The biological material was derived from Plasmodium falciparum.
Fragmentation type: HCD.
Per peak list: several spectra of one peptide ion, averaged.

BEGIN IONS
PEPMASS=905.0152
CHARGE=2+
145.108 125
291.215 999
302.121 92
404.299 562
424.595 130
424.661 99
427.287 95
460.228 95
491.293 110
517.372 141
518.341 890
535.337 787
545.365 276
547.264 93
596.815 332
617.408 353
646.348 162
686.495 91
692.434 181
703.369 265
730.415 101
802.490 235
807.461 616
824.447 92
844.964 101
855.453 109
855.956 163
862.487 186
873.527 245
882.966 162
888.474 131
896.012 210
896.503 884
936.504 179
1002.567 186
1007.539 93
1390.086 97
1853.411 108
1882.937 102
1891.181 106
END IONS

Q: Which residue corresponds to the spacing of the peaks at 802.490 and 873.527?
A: A residue mass of 71.037, that of alanine (A), matches the observed gap of 71.037.

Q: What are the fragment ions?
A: 145.108 (cleaved tag); 291.215 (y1); 404.299 (y2); 517.372 (a2); 518.341 (y3); 545.365 (b2); 596.815 (b8^2); 617.408 (y4); 646.348 (b9^2); 692.434 (b3); 703.369 (b10^2); 802.490 (y6); 807.461 (b4); 873.527 (y7); 896.012 (parent-H2O^2); 896.503 (parent-NH3^2); 936.504 (b5); 1002.567 (y8); 1007.539 (b6)

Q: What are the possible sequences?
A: [iTRAQ4plex]-QK[iTRAQ4plex]FDEAGQVNLK[iTRAQ4plex], 99%